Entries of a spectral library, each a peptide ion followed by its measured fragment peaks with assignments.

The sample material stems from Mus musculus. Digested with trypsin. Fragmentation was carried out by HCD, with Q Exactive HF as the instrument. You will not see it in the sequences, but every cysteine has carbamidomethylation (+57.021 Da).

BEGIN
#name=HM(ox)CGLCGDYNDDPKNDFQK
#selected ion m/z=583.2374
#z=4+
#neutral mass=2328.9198
- 120.081 | 16 <imm(F)>
- 127.050 | 10
- 129.065 | 7
- 129.102 | 40 <y1-H2O+>
- 130.086 | 18 <y1-NH3+>
- 133.043 | 76 <imm(C(cam))>
- 136.075 | 64 <imm(Y)>
- 147.112 | 30 <y1+>
- 155.080 | 5
- 156.076 | 11
- 159.112 | 19
- 169.097 | 20
- 171.148 | 11
- 173.127 | 10
- 175.118 | 12
- 177.564 | 9
- 187.107 | 17
- 201.122 | 6
- 204.076 | 6
- 206.075 | 37
- 209.071 | 7
- 214.747 | 19
- 214.773 | 19
- 217.081 | 8
- 218.058 | 6
- 223.069 | 13 <b3++>
- 226.154 | 11
- 230.075 | 6
- 232.074 | 13
- 240.134 | 18
- 246.125 | 7
- 251.101 | 6
- 251.579 | 20 <b4++>
- 258.144 | 12 <y2-NH3+>
- 274.118 | 6
- 275.170 | 9 <y2+>
- 278.112 | 9
- 285.100 | 11 <b2+>
- 289.095 | 14
- 301.653 | 11
- 308.121 | 7 <b5++>
- 310.176 | 15
- 325.149 | 7
- 333.085 | 25 <int(CGD)>
- 342.630 | 7
- 354.121 | 7
- 360.131 | 9
- 383.227 | 9
- 401.177 | 6
- 411.141 | 9
- 422.240 | 11 <y3+>
- 438.152 | 6 <b4-CH4SO+>
- 438.730 | 33 <y7++>
- 445.131 | 8 <b3+>
- 455.224 | 9 <int(DPKN)>
- 458.247 | 26
- 474.561 | 6
- 480.235 | 10
- 485.265 | 100
- 502.151 | 73 <b4+>
- 504.146 | 7
- 504.766 | 10
- 508.161 | 7 <int(DYND)>
- 523.243 | 10
- 525.280 | 6
- 540.284 | 14
- 551.236 | 14 <b5-CH4SO+>
- 560.799 | 15
- 566.796 | 10
- 574.301 | 5
- 574.798 | 8
- 575.803 | 19
- 587.240 | 15 <a5+>
- 602.279 | 9
- 610.779 | 12 <y10++>
- 615.229 | 47 <b5+>
- 616.222 | 15
- 617.243 | 7
- 622.312 | 6
- 624.822 | 9
- 631.318 | 11
- 639.828 | 9
- 651.306 | 12 <y5+>
- 692.309 | 14 <y11++>
- 704.835 | 10
- 711.334 | 7
- 719.837 | 8
- 728.392 | 8
- 730.351 | 8 <int(PKNDFQ)>
- 740.358 | 7
- 746.356 | 6
- 749.820 | 6 <y12++>
- 755.356 | 8
- 778.333 | 16 <y13++>
- 798.878 | 6
- 856.451 | 19
- 858.349 | 8 <y14++>
- 876.456 | 43 <y7+>
- 969.525 | 19
- 991.490 | 9
END
Probability correct: 0.99